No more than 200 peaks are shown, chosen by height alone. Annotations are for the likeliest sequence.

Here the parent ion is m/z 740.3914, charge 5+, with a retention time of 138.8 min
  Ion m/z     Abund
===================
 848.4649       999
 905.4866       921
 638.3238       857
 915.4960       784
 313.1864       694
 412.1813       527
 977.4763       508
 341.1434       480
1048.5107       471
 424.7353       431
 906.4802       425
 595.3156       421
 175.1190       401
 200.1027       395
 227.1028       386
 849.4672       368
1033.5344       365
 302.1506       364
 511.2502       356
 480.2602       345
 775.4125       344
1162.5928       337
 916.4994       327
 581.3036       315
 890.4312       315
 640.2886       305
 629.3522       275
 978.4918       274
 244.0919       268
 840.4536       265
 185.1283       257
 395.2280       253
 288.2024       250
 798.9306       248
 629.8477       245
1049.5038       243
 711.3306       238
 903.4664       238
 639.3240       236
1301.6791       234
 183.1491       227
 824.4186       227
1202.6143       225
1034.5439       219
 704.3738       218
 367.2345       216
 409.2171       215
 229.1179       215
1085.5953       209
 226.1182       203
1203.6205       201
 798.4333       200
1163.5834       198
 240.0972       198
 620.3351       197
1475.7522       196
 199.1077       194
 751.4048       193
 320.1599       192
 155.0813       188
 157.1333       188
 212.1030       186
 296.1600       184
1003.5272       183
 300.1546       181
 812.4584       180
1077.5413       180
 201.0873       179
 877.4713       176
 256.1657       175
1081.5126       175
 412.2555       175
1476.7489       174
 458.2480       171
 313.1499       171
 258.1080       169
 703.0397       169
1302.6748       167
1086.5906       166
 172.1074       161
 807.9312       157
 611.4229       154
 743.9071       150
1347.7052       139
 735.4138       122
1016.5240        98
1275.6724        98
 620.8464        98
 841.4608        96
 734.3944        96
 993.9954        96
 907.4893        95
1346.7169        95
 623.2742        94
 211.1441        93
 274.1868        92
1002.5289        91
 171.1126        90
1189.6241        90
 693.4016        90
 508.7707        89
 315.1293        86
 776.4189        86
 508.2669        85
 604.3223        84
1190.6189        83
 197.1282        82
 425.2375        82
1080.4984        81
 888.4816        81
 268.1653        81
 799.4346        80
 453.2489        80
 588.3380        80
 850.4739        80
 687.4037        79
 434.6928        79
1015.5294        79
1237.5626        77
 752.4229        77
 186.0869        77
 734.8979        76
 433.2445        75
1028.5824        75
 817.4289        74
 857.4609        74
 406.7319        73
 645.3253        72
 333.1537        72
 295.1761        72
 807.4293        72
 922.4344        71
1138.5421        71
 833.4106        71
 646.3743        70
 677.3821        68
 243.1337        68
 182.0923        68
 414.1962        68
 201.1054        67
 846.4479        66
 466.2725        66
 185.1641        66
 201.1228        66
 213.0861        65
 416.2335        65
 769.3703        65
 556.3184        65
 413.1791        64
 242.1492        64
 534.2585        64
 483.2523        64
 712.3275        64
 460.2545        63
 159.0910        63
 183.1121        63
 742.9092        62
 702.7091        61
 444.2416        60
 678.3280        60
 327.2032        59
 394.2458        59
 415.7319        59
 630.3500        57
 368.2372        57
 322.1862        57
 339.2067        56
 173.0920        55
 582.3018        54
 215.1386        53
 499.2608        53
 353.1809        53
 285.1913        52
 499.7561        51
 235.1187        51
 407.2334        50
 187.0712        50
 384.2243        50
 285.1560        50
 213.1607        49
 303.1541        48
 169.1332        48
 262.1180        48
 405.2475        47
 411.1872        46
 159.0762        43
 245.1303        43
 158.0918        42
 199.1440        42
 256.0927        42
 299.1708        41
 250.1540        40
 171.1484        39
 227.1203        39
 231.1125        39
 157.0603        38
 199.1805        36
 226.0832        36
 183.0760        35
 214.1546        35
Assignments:
internal GP: 155.0813
internal AL-CO: 157.1333
y1-NH3: 158.0918
internal GT: 159.0762
internal VP-CO: 169.1332
internal VA: 171.1126
a2: 172.1074
internal TA: 173.0920
y1: 175.1190
b2-H2O: 182.0923
b2-NH3: 183.0760
internal PL-CO: 183.1491
internal AL: 185.1283
internal LV-CO: 185.1641
internal NA: 186.0869
internal VP: 197.1282
internal PE-CO: 199.1077
b2: 200.1027
internal AE: 201.0873
b2 13C: 201.1054
internal EV-CO: 201.1228
internal PL: 211.1441
internal LV: 213.1607
internal QI-CO: 214.1546
internal LE-CO: 215.1386
internal PE: 227.1028
internal EV: 229.1179
internal PH: 235.1187
internal EQ-H2O: 240.0972
internal QI: 242.1492
internal LE: 243.1337
internal DQ: 244.0919
internal EQ: 258.1080
internal GPL: 268.1653
internal NAV: 285.1560
a3: 285.1913
b3-H2O: 295.1761
b3-NH3: 296.1600
internal VAE: 300.1546
b3: 313.1864
internal ENA: 315.1293
y2: 322.1862
internal PEN: 341.1434
b4-H2O: 394.2458
b4-NH3: 395.2280
y3: 409.2171
internal PENA: 412.1813
b4: 412.2555
internal ENAV: 414.1962
y8-H2O++: 415.7319
y8++: 424.7353
y8++ 13C: 425.2375
y9-H2O++: 444.2416
y9++: 453.2489
b5-NH3: 466.2725
y4: 480.2602
y10-H2O++: 508.2669
y10-H2O++ 13C: 508.7707
internal PENAV: 511.2502
b11-H2O++: 556.3184
y5: 581.3036
y5 13C: 582.3018
b6-NH3: 595.3156
b12-NH3++: 620.8464
b12++: 629.3522
y6: 638.3238
y6 13C: 639.3240
b13-NH3++: 677.3821
b7-H2O: 693.4016
y7-NH3: 734.3944
y7: 751.4048
b15-H2O++: 798.4333
b15-NH3++: 798.9306
b15-NH3++ 13C: 799.4346
b15++: 807.4293
y8: 848.4649
y8 13C: 849.4672
y8 13C2: 850.4739
y9: 905.4866
y10-H2O: 1015.5294
y10-NH3: 1016.5240
y10: 1033.5344
y10 13C: 1034.5439
y11: 1162.5928
y12: 1275.6724
y13: 1346.7169
y14: 1475.7522
y14 13C: 1476.7489
Ranking: {"QALVAEVPHLAQIDQVPENAVEALEQGPLGTASFR": "99%"}
Molecular formula: C163H261N45O53; Calculated mass: 3696.9111 Da; Intensity explained: 53%; Protein match: NADH-quinone oxidoreductase (nuoG, Q5LPS5); Organism: Ruegeria pomeroyi; Precursor neutral mass: 3696.921 Da; Order not fixed by the main ion series: Q1-A2, A5-Q12, I13-Q15, V16-V21

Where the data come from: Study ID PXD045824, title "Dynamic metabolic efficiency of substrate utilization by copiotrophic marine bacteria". Species in the dataset: Alteromonas macleodii and Ruegeria pomeroyi DSS-3. Recorded for this sample: strain: DSS-3; material: cells; medium: acetate. The sample was digested using trypsin. Measurements were performed with Orbitrap Fusion as the instrument.